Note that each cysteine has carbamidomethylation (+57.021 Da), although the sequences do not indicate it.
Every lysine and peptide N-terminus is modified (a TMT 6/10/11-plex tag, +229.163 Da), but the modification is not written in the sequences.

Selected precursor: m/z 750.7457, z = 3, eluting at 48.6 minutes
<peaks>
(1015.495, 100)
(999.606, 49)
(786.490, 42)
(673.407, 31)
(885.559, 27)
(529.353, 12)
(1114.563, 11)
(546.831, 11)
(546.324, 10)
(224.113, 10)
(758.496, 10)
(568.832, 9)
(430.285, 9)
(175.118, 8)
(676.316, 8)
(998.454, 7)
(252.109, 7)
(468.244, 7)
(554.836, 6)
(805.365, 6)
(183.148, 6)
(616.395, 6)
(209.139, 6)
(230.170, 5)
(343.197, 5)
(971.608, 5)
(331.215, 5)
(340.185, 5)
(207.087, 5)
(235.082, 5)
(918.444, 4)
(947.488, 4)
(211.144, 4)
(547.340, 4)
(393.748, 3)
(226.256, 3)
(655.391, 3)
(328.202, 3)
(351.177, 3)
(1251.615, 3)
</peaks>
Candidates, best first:
- TVVSGLVNHVPLEQMQNR [confident, 99%]
Formula: C94[13C]4H165N28[15N]O29S | Calculated monoisotopic mass: 2249.2153 Da | Precursor error: -0.0 ppm | Explained intensity: 85% | Bond coverage: 13 of 17 | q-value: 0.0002 | From protein: Aminoacyl tRNA synthase complex-interacting multifunctional protein 1 (AIMP1, Q12904) | Protein positions: 188-205 | Observed mass: 2249.215 Da | Residues the ladder does not order: S4-G5, Q14-N17
Fragment matches: y1 at 175.118, int(PL-28) at 183.148, int(PL) at 211.144, int(NH-28) at 224.113, tag ion at 230.170, int(NH) at 252.109, b1 at 331.215, int(PLE) at 340.185, int(VVSG) at 343.197, int(VNH) at 351.177, b2 at 430.285, int(PLEQ) at 468.244, b3 at 529.353, b9^2 at 568.832, b5-18 at 655.391, b5 at 673.407, y5 at 676.316, a6 at 758.496, b6 at 786.490, y6 at 805.365, b7 at 885.559, y7 at 918.444, a8 at 971.608, b8 at 999.606, y8 at 1015.495, y9 at 1114.563, y10 at 1251.615

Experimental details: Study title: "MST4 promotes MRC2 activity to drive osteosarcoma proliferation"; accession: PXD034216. The analysed material came from Homo sapiens. Experimental condition: strain: SaOS-2; material: osteosarcoma cells; tmt mix: MST4 overexpression and empty vector control, three replicates each. Proteins were cut into peptides with trypsin. Acquisition: HCD on Orbitrap Fusion.